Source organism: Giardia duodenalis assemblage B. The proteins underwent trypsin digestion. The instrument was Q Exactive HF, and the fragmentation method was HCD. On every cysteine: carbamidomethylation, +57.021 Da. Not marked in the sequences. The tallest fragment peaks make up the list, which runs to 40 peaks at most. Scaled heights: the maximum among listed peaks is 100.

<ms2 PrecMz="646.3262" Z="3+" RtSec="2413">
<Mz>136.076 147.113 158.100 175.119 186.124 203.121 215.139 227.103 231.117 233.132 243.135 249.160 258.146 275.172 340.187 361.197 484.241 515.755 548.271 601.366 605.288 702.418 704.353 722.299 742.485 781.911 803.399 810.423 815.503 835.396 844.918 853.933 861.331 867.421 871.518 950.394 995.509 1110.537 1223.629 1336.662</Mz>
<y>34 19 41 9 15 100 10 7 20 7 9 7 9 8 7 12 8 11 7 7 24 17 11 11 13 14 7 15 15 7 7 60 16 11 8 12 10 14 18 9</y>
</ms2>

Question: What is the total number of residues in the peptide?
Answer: 18 residues in total.

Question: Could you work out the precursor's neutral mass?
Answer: A neutral mass of 1935.957 Da follows from (m/z − 1.00728) × 3.

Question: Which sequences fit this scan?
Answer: MVSGPELLDKYVGGSEQK
Match confidence: 99%

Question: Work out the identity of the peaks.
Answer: y1 at 147.113; y2 at 275.172; y5 at 548.271; y6 at 605.288; y7 at 704.353; y8 at 867.421; y9 at 995.509; y10 at 1110.537; y11 at 1223.629; y14(2+) at 781.911; y15(2+) at 810.423; y16(2+) at 853.933; b2 at 231.117; y2-17 at 258.146; y16-18(2+) at 844.918; a2 at 203.121; internal EL-28 at 215.139; internal PE at 227.103; internal EL at 243.135; internal PEL at 340.187; Imm-Y at 136.076

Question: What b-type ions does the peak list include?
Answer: b2.

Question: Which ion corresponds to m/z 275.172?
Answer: m/z: 275.172 | Ion: y2 | Description: the last 2 residues (QK), charge 1+

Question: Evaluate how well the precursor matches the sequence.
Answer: The m/z calculates to 646.3277, so the error is -2.3 ppm.

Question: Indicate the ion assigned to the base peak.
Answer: That's a2 at m/z 203.121, in other words the first 2 residues (MV), charge 1+, minus CO.